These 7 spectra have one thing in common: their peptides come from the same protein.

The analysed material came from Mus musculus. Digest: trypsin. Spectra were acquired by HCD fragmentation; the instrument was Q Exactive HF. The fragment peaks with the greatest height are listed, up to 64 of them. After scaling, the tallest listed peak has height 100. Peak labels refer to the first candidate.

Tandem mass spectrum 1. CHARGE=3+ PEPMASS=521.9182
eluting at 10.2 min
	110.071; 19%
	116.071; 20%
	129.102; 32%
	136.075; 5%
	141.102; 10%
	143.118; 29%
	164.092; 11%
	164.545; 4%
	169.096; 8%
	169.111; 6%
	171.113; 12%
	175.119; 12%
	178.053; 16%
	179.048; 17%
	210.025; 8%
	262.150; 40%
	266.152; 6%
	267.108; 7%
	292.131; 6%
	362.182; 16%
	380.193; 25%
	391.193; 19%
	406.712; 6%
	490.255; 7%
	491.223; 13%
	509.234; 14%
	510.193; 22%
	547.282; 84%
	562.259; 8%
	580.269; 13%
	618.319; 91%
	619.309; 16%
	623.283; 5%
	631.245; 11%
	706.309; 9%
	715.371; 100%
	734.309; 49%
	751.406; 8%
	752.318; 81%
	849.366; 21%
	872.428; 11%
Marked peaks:
- imm. H, 110.071
- PA-CO internal, 141.102
- PA internal, 169.096
- y1, 175.119
- y2, 262.150
- PPA internal, 266.152
- HE internal, 267.108
- b3-H2O, 362.182
- b3, 380.193
- y3, 391.193
- y8(2+), 406.712
- y4, 490.255
- b4-H2O, 491.223
- b4, 509.234
- y5, 547.282
- b5-H2O, 562.259
- b5, 580.269
- y6, 618.319
- y7, 715.371
- b7-H2O, 734.309
- b7, 752.318
- b8, 849.366
Shortlist:
1. EIHEAGDPPAGVESR (confidence 0.99)

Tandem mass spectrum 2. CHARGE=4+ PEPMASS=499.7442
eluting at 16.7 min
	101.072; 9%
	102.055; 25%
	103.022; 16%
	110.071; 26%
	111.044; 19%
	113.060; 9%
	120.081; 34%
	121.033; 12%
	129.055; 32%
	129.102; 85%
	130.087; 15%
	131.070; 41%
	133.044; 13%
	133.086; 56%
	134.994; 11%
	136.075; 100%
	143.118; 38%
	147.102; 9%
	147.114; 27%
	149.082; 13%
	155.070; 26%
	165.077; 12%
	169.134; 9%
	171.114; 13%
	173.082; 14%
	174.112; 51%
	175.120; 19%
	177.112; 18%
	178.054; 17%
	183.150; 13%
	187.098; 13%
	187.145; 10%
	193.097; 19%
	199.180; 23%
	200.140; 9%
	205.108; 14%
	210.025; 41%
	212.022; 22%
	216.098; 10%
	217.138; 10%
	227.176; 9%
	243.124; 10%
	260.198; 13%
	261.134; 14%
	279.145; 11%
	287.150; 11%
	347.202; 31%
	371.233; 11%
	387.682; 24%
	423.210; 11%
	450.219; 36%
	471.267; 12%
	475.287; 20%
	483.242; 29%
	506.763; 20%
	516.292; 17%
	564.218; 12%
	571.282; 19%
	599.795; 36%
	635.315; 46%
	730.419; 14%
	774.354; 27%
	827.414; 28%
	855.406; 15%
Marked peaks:
- imm. Q, 101.072
- imm. E, 102.055
- y1-H2O, 129.102
- y1-NH3, 130.087
- imm. C(cam), 133.044
- imm. Y, 136.075
- y1, 147.114
- y2, 260.198
- y3-NH3, 371.233
- b7(2+), 450.219
- y4, 475.287
- b8(2+), 506.763
- b9(2+), 571.282
- b10(2+), 599.795
- y5, 635.315
- y7, 855.406
Shortlist:
1. RRQEAEELEGYC(+57.02)SQLK (confidence 0.99)

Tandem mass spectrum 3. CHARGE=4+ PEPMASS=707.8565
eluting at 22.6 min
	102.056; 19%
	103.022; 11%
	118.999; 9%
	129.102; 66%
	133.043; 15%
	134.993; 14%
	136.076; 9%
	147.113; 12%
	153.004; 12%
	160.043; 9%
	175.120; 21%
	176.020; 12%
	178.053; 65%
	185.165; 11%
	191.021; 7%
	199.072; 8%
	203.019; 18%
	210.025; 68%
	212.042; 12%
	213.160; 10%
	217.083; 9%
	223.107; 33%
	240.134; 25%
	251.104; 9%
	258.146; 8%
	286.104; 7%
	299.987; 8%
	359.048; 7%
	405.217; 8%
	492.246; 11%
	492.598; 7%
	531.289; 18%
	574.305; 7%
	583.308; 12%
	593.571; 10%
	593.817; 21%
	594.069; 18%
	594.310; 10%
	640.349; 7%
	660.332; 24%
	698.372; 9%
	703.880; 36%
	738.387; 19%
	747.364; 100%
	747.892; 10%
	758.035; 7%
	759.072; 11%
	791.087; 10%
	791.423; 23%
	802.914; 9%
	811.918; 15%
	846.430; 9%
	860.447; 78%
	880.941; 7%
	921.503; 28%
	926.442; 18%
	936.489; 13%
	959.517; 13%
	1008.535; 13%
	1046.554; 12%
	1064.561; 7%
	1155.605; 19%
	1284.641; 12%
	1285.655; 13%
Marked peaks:
- imm. E, 102.056
- imm. C(cam), 133.043
- y1, 175.120
- y4, 531.289
- b10-H2O(2+), 574.305
- b10(2+), 583.308
- y5, 660.332
- b12(2+), 703.880
- b13-H2O(2+), 738.387
- y6, 747.364
- b14-H2O(2+), 802.914
- b14(2+), 811.918
- y7, 860.447
- b16-H2O(2+), 926.442
- y8, 959.517
- y9, 1046.554
- b9, 1064.561
Shortlist:
1. TTRVNQHVQTLQSEC(+57.02)SVLSENLER (confidence 0.99)

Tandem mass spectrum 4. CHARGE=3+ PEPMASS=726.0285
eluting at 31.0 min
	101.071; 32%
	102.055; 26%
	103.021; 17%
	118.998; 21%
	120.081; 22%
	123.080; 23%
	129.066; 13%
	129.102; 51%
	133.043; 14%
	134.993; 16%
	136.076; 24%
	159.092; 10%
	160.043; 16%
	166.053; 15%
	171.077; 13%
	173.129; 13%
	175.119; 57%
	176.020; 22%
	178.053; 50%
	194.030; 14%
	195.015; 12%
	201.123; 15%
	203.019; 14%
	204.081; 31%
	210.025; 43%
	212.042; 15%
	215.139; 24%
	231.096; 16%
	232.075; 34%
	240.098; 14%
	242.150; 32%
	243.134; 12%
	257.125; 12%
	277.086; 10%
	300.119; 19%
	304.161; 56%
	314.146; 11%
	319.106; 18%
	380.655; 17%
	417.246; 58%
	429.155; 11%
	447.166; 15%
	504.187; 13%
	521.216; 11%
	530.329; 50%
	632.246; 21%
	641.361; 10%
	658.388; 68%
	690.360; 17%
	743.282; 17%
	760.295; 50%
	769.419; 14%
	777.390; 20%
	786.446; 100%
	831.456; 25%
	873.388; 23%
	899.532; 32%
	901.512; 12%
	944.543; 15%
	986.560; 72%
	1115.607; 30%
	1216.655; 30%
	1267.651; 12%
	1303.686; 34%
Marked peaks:
- imm. Q, 101.071
- imm. E, 102.055
- a1, 133.043
- LS-CO internal, 173.129
- y1, 175.119
- LS internal, 201.123
- a2, 204.081
- LE-CO internal, 215.139
- TE internal, 231.096
- b2, 232.075
- QL internal, 242.150
- LE internal, 243.134
- QQ internal, 257.125
- y2, 304.161
- QGQ internal, 314.146
- b3, 319.106
- y3, 417.246
- b4-H2O, 429.155
- b4, 447.166
- b5, 504.187
- y4, 530.329
- b6, 632.246
- y5-NH3, 641.361
- y5, 658.388
- b7-NH3, 743.282
- y6-NH3, 769.419
- y6, 786.446
- b8, 873.388
- y7, 899.532
- y8, 986.560
- y9, 1115.607
- y10, 1216.655
- y11, 1303.686
Shortlist:
1. C(+57.02)ASQGQQLSTESLQQLLER (confidence 0.99)

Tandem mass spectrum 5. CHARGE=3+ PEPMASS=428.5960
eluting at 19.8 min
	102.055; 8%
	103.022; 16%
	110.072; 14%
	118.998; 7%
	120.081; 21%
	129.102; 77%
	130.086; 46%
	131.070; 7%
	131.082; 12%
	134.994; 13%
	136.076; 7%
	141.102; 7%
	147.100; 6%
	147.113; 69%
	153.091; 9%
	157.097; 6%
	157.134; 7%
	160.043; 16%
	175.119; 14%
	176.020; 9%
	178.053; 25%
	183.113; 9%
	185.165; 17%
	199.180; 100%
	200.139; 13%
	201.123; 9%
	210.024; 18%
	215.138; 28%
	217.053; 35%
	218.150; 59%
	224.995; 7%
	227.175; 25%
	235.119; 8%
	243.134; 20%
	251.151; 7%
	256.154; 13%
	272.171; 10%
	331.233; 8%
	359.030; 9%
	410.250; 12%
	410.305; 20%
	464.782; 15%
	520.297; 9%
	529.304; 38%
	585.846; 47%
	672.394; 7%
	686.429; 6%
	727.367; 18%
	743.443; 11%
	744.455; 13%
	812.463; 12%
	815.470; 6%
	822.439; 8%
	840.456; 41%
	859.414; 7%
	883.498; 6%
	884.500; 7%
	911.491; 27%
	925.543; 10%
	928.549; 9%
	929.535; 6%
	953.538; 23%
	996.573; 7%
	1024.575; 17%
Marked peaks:
- imm. E, 102.055
- y1-H2O, 129.102
- y1-NH3, 130.086
- y1, 147.113
- a2, 199.180
- y2-H2O, 200.139
- y2-NH3, 201.123
- y2, 218.150
- b2, 227.175
- y3, 331.233
- y8(2+), 464.782
- y9-H2O(2+), 520.297
- y9(2+), 529.304
- y10(2+), 585.846
- y6, 686.429
- y7, 815.470
- a8, 925.543
- y8, 928.549
- b8, 953.538
Shortlist:
1. ILELERQALAK (confidence 0.99)

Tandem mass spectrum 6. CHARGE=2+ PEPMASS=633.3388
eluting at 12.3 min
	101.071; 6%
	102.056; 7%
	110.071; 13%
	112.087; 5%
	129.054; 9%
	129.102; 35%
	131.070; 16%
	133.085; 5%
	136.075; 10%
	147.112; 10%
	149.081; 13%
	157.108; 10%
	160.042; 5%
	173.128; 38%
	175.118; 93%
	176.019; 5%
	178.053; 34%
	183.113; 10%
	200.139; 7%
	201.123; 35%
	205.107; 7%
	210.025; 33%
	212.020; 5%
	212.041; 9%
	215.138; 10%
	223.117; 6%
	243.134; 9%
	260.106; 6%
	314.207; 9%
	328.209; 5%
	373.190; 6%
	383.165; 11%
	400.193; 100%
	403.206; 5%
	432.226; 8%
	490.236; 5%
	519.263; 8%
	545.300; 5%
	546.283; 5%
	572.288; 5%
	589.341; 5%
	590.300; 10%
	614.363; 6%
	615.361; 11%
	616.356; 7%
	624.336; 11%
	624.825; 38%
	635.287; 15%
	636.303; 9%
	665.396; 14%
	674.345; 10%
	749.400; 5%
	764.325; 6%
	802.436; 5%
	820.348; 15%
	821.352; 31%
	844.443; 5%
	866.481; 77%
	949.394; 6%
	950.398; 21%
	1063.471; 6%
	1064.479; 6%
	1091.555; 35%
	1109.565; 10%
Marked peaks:
- imm. H, 110.071
- imm. R-NH3, 112.087
- y1-H2O, 157.108
- y1, 175.118
- b4-NH3, 383.165
- b4, 400.193
- b8(2+), 432.226
- b10(2+), 546.283
- parent-H2O(2+), 624.336
- parent-NH3(2+), 624.825
- b7, 749.400
- y7, 866.481
- b10, 1091.555
- y10, 1109.565
Shortlist:
1. RGADHVLNLDR (confidence 0.99)
Further peaks fit a co-eluting peptide: SLLEGEGSSGGGGR [z=2] - b2 201.123, b3 314.207, y5 403.206, y6 490.236, y10 820.348, y11 949.394

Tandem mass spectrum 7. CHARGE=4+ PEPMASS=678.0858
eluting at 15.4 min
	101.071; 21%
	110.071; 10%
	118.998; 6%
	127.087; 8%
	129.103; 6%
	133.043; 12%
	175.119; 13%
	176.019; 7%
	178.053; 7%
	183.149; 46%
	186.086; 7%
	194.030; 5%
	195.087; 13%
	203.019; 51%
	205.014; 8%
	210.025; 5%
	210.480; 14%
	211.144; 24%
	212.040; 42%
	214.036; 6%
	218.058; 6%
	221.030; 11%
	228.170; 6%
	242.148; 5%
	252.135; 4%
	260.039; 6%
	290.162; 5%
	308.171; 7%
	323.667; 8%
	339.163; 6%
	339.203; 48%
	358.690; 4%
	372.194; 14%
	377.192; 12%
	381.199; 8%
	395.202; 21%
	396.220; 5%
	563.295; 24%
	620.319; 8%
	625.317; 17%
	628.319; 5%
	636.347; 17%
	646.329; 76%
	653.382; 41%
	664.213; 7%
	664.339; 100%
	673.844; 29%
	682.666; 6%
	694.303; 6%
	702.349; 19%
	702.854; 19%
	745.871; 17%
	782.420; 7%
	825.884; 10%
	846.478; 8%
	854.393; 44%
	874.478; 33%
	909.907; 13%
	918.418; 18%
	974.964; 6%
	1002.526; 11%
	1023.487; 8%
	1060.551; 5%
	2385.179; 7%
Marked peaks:
- imm. Q, 101.071
- imm. H, 110.071
- imm. C(cam), 133.043
- y1, 175.119
- PI-CO internal, 183.149
- QG internal, 186.086
- b2, 195.087
- PI internal, 211.144
- GC(+57.02) internal, 218.058
- IQ internal, 242.148
- GPP internal, 252.135
- b3-H2O, 290.162
- b3, 308.171
- b7-H2O(2+), 323.667
- SGPP internal, 339.163
- PIQ internal, 339.203
- b8-H2O(2+), 372.194
- b4-H2O, 377.192
- b8(2+), 381.199
- b4, 395.202
- b6, 563.295
- y11(2+), 625.317
- y5-NH3, 636.347
- b7-H2O, 646.329
- y5, 653.382
- b7, 664.339
- y12(2+), 673.844
- y19(3+), 682.666
- y13(2+), 702.349
- y13(2+) 13C, 702.854
- y14(2+), 745.871
- y6, 782.420
- y15(2+), 825.884
- a9, 846.478
- y16(2+), 854.393
- b9, 874.478
- y17-NH3(2+), 909.907
- y17(2+), 918.418
- y18(2+), 974.964
- b10, 1002.526
- y19(2+), 1023.487
Shortlist:
1. HGLSPATPIQGC(+57.02)SGPPGSPEEPPRQR (confidence 0.99)

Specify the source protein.
Testis-specific serine kinase substrate (Tsks, O54887).

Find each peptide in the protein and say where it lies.
EIHEAGDPPAGVESR (14-28), TTRVNQHVQTLQSECSVLSENLER (152-175), RRQEAEELEGYCSQLK (176-191), HGLSPATPIQGCSGPPGSPEEPPRQR (264-289), RGADHVLNLDR (426-436), CASQGQQLSTESLQQLLER (445-463), ILELERQALAK (491-501).

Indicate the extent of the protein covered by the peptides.
21% of the protein: 122 of 585 residues.